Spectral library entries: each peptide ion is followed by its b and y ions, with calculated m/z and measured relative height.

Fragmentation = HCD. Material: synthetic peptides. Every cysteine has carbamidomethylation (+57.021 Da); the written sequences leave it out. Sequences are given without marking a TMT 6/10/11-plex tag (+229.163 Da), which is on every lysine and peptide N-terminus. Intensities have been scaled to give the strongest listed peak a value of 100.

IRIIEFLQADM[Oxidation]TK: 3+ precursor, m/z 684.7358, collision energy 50
• 250.181 (48) = b2^2+
• 306.723 (12) = b3^2+
• 343.254 (32) = b1
• 363.265 (11) = b4^2+
• 376.276 (100) = y1
• 427.787 (61) = b5^2+
• 477.323 (33) = y2
• 499.355 (21) = b2
• 501.321 (24) = b6^2+
• 557.863 (7) = b7^2+
• 612.439 (8) = b3
• 621.892 (7) = b8^2+
• 725.523 (10) = b4
• 854.566 (55) = b5
• 1001.635 (19) = b6
• 1114.719 (6) = b7
• 1242.777 (3) = b8

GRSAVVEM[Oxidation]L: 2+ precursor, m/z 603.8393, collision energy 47
• 132.102 (30) = y1
• 279.137 (8) = y2
• 287.192 (50) = b1
• 301.185 (53) = b4^2+
• 350.719 (75) = b5^2+
• 400.253 (65) = b6^2+
• 443.293 (13) = b2
• 464.774 (100) = b7^2+
• 530.325 (7) = b3
• 601.362 (32) = b4
• 700.430 (58) = b5
• 799.499 (22) = b6
• 928.541 (23) = b7

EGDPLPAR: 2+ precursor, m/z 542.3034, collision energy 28
• 175.119 (13) = y1
• 343.209 (5) = y3
• 359.213 (4) = b1
• 416.234 (3) = b2
• 531.261 (97) = b3
• 553.346 (100) = y5
• 628.314 (4) = b4
• 725.394 (2) = y7
• 741.398 (10) = b5
• 909.488 (2) = b7

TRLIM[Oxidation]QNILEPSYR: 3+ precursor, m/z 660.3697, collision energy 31
• 175.119 (33) = y1
• 244.163 (5) = b2^2+
• 261.637 (3) = y4^2+
• 300.705 (2) = b3^2+
• 338.182 (3) = y2
• 357.247 (3) = b4^2+
• 430.765 (5) = b5^2+
• 494.794 (3) = b6^2+
• 522.267 (100) = y4
• 551.816 (27) = b7^2+
• 608.358 (34) = b8^2+
• 651.310 (23) = y5
• 664.900 (27) = b9^2+
• 729.421 (72) = b10^2+
• 764.394 (55) = y6
• 821.463 (16) = b12^2+
• 824.946 (3) = y13^2+
• 877.478 (14) = y7
• 902.995 (5) = b13^2+
• 991.521 (12) = y8
• 1119.579 (6) = y9
• 1215.708 (3) = b8
• 1457.835 (2) = b10

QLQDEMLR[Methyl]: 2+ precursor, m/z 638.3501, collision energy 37
• 189.135 (100) = y1
• 302.219 (5) = y2
• 358.229 (54) = b1
• 433.259 (18) = y3
• 471.313 (23) = b2
• 562.302 (48) = y4
• 599.371 (15) = b3
• 677.329 (7) = y5
• 714.398 (46) = b4
• 805.387 (10) = y6
• 843.441 (43) = b5
• 918.471 (19) = y7
• 974.481 (30) = b6
• 1087.566 (8) = b7

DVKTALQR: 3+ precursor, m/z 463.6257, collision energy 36
• 175.119 (71) = y1
• 303.178 (5) = y2
• 345.197 (26) = b1
• 401.265 (18) = b3^2+
• 416.262 (8) = y3
• 444.266 (6) = b2
• 451.789 (26) = b4^2+
• 473.306 (32) = y6^2+
• 487.299 (100) = y4
• 522.840 (56) = y7^2+
• 543.850 (69) = b6^2+
• 588.346 (10) = y5
• 607.879 (52) = b7^2+
• 902.571 (2) = b4
• 973.608 (2) = b5